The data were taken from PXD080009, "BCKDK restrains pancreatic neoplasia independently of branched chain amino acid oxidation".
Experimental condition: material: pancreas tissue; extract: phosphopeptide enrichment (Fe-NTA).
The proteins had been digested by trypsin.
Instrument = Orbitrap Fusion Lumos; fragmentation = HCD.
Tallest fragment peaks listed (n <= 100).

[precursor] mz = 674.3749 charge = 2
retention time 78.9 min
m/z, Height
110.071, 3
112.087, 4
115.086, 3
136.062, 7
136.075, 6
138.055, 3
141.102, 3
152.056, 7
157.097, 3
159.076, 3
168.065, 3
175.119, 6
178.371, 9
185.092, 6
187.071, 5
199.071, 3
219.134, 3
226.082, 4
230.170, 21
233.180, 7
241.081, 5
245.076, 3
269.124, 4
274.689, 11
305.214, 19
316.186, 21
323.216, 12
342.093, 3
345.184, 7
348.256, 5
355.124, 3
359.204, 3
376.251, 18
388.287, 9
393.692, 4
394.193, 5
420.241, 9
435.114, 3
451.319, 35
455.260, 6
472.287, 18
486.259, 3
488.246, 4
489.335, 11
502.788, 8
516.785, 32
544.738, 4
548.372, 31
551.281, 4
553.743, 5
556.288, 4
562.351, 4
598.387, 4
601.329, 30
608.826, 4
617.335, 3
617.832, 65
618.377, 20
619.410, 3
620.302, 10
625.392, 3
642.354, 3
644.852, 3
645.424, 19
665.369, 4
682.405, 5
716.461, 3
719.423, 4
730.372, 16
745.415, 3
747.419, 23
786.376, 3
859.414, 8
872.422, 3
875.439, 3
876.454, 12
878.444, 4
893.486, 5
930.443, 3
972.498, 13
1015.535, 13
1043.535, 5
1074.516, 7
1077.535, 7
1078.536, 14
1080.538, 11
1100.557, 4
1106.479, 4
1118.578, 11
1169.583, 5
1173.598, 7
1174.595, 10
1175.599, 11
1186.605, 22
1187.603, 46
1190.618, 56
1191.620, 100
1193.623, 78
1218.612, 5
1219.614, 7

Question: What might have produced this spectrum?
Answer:
  [TMTpro]-ALEEERPSL (99%)

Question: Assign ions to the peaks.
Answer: imm(R-NH3) (112.087), y2 (219.134), intact tag (305.214), y3 (316.186), a1 (348.256), b1 (376.251), y4-NH3 (455.260), y4 (472.287), b2 (489.335), b6 2+ (516.785), y5 (601.329), b8 2+ (608.826), b3 (618.377), prec-H2O 2+ (665.369), a4 (719.423), y6 (730.372), b4 (747.419), y7 (859.414), b5 (876.454), y8 (972.498), b6-NH3 (1015.535)